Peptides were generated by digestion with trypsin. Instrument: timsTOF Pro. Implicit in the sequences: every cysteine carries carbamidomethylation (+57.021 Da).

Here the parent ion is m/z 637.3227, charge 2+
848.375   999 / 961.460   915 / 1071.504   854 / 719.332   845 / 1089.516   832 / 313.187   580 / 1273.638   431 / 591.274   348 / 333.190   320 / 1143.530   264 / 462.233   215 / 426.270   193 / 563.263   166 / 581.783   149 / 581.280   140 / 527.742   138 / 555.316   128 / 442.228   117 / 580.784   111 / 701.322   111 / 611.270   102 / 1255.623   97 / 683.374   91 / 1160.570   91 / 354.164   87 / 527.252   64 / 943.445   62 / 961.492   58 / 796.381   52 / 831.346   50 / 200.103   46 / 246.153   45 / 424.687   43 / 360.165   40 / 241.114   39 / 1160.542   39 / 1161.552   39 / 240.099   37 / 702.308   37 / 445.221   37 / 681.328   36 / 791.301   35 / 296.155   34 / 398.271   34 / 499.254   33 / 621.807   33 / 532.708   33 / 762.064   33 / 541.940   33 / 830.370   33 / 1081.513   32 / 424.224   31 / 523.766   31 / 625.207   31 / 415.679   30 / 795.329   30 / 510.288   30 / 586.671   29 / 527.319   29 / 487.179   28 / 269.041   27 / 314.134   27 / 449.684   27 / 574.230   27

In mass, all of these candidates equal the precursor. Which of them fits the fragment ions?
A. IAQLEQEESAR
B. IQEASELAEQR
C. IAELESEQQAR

It's A: IAQLEQEESAR. b and y ions with a match: 16 for A, 3 for B and 4 for C.

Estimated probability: 0.99
Matched peaks: 246.15 y2 | 333.19 y3 | 462.23 y4 | 591.27 y5 | 719.33 y6 | 360.17 y6²⁺ | 848.38 y7 | 424.69 y7²⁺ | 961.46 y8 | 1089.52 y9 | 1160.54 y10 | 580.78 y10²⁺ | 313.19 b3 | 426.27 b4 | 555.32 b5 | 683.37 b6 | 701.32 y6-H2O | 702.31 y6-NH3 | 830.37 y7-H2O | 831.35 y7-NH3 | 415.68 y7-H2O²⁺ | 943.45 y8-H2O | 1071.50 y9-H2O | 1143.53 y10-NH3 | 296.16 b3-NH3 | 1081.51 b10-H2O | 527.32 a5 | 1273.64 precursor | 200.10 internal-AQ | 442.23 internal-AQLE | 499.25 internal-QLEQ | 581.28 y10²⁺ isotope | 581.78 y10²⁺ 2nd isotope | 1161.55 y10 isotope